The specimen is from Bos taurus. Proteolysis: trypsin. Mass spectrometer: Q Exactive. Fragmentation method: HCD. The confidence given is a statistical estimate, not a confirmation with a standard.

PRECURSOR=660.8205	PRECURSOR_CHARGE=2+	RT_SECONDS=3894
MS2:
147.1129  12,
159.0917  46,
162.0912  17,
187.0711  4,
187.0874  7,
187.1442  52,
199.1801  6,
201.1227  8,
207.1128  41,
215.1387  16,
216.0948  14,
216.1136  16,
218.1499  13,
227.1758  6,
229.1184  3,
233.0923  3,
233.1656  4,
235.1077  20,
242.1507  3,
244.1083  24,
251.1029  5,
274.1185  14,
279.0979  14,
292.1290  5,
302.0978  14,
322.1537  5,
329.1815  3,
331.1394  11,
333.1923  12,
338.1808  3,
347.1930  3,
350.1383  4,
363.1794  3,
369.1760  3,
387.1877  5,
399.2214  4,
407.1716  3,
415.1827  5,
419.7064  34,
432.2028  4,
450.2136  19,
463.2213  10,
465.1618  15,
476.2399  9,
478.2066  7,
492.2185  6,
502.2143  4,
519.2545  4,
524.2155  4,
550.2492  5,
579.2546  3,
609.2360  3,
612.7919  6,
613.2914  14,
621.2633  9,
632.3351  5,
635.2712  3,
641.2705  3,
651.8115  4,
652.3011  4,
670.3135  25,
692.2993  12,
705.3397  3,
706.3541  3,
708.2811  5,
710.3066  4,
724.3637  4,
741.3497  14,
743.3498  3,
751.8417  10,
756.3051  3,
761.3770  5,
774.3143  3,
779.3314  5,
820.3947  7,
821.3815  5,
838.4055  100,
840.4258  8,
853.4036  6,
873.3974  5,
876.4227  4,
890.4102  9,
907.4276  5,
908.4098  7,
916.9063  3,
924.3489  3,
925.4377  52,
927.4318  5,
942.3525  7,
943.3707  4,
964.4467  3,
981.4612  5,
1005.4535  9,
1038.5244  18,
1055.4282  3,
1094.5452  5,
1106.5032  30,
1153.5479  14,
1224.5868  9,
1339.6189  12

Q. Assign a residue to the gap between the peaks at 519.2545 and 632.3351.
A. The residue matching the gap of 113.0806 is leucine or isoleucine (L/I), residue mass 113.0841.

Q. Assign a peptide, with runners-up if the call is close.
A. TLTDEELADWK (0.99)

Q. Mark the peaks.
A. 147.1129 = y1, 159.0917 = W immonium, 187.1442 = a2, 215.1387 = b2, 333.1923 = y2, 519.2545 = y4, 632.3351 = y5, 651.8115 = prec-H2O 2+, 652.3011 = prec-NH3 2+, 761.3770 = y6, 873.3974 = y7-NH3, 890.4102 = y7, 1005.4535 = y8, 1106.5032 = y9
Probably mixed in: FSGWYDADLSPAGHEEAK, charge 3, m/z 660.63; its peaks: 218.1499 = y2, 235.1077 = b2, 292.1290 = b3, 347.1930 = y3, 478.2066 = b4, 613.2914 = y5, 641.2705 = b5, 670.3135 = y6, 741.3497 = y7, 838.4055 = y8, 925.4377 = y9, 1038.5244 = y10, 1153.5479 = y11, 1224.5868 = y12, 1339.6189 = y13